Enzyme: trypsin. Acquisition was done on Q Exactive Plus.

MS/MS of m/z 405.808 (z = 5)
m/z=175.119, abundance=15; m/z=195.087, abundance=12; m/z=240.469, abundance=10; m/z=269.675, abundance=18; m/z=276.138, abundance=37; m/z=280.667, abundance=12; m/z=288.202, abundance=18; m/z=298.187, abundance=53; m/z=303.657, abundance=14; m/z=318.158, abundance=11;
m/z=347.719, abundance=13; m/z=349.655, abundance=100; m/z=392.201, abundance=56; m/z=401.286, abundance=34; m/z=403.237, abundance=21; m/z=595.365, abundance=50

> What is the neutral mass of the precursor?
2024.004 Da = 5 × (m/z − 1.00728).

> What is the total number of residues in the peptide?
Residue count: 16.

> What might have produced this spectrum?
HREQM[+15.9949]IYNDQVGHLLR
Confidence: almost certain, 99%
Lower-ranked matches: none close

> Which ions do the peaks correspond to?
y1 175.119; GH internal 195.087; y4++ 269.675; b4++ 276.138; y2 288.202; y5++ 298.187; y6++ 347.719; b5++ 349.655; y3 401.286; y7-NH3++ 403.237; y5 595.365

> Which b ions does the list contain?
b4 and b5.

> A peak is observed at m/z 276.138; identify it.
m/z: 276.138 | Ion: b4++ | Description: the first 4 residues (HREQ), charge 2+

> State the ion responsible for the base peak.
Ion b5++ is the peak at m/z 349.655: the first 5 residues (HREQM), charge 2+.

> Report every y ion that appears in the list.
y1, y2, y3, y4, y5 and y6.